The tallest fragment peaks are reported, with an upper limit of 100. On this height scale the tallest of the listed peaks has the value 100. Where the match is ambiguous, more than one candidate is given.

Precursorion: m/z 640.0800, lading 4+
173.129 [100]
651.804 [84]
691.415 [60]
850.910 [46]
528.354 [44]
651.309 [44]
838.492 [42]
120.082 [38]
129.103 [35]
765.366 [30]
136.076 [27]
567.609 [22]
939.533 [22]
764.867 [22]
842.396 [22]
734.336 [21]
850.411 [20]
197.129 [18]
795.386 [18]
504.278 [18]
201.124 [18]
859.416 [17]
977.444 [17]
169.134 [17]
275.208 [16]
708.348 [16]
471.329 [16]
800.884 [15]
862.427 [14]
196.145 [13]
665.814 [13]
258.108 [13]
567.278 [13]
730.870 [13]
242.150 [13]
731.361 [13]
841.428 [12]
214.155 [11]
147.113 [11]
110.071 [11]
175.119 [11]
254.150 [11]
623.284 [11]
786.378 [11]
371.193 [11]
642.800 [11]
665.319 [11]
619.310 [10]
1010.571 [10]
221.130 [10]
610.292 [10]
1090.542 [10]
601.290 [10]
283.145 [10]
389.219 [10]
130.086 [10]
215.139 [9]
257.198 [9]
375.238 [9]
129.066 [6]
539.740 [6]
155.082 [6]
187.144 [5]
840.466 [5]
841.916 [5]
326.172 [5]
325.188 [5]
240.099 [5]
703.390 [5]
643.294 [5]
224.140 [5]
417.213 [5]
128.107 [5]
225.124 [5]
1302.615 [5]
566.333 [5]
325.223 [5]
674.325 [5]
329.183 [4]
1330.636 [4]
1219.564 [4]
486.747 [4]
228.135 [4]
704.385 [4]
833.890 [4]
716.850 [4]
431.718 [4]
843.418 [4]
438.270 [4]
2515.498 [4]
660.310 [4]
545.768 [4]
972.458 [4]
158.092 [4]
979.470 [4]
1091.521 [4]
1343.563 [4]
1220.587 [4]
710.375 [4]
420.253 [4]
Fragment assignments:
147.113	y1 +K
275.208	y2 +K
471.329	y4 +PV
528.354	y5 +G
691.415	y6 +Y
838.492	y7 +F
939.533	y8 +T
1010.571	y9 +A
850.411	y16(2+)
242.150	b2 +QL
567.278	b10(2+)
660.310	b12(2+) +AD
716.850	b13(2+) +L
129.103	y1-H2O
130.086	y1-NH3
257.198	y2-H2O
841.916	y16-NH3(2+)
224.140	b2-H2O
225.124	b2-NH3
325.188	b3-H2O
326.172	b3-NH3
438.270	b4-H2O
566.333	b5-H2O
703.390	b6-H2O
704.385	b6-NH3
841.428	b7-NH3
972.458	b8-NH3
486.747	b8-NH3(2+)
1302.615	b12-NH3
651.309	b12-H2O(2+)
651.804	b12-NH3(2+)
708.348	b13-NH3(2+)
765.366	b14-H2O(2+)
800.884	b15-H2O(2+)
214.155	a2
155.082	int GP
169.134	int PV-CO
187.144	int LT-CO
197.129	int PV
215.139	int LT
254.150	int GPV
325.223	int PVK
417.213	int YGPV
110.071	imm(H)
120.082	imm(F)
136.076	imm(Y)
Candidates, best first: {"QLTLQHHMGSADLN(deam)ATFYGPVKK": "75%", "QLTLQHHMGSADLNATFYGPVKK picked at isotope +1": "25%"}
The extra dalton could be deamidation or an isotope peak.
Protein match: Cullin-3 (CUL3, Q13618)
Measured neutral mass: 2556.291 Da

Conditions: Taxonomy: Homo sapiens. Proteolysis: trypsin. The method of fragmentation was HCD.